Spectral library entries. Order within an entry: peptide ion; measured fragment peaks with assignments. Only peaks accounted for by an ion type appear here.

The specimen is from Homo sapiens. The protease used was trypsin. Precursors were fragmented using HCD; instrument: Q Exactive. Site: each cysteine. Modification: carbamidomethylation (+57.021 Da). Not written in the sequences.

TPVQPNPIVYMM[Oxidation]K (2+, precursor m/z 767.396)
101.071 11 Imm-Q
129.102 18 y1-H2O
136.075 15 Imm-Y
147.112 13 y1
171.113 31 a2
199.107 41 b2
280.165 27 b3-H2O
294.148 22 y2
298.176 51 b3
325.187 45 internal-PVQ
408.223 10 b4-H2O
422.239 19 internal-PVQP
425.188 17 y3
426.234 59 b4
521.308 16 internal-PNPIV
524.254 22 y4-CH4SO
588.250 43 y4
623.318 14 y5-CH4SO
637.332 10 b6
684.370 17 internal-PNPIVY
687.317 20 y5
735.392 11 precursor-CH4SO++
833.456 29 y7-CH4SO
897.454 41 y7
946.536 10 b9
1044.552 100 y9-CH4SO
1108.550 96 y9
1219.584 14 y10-NH3
Match confidence: strong
Alternatives: TPVQPNPIVYM[Oxidation]MK, very weak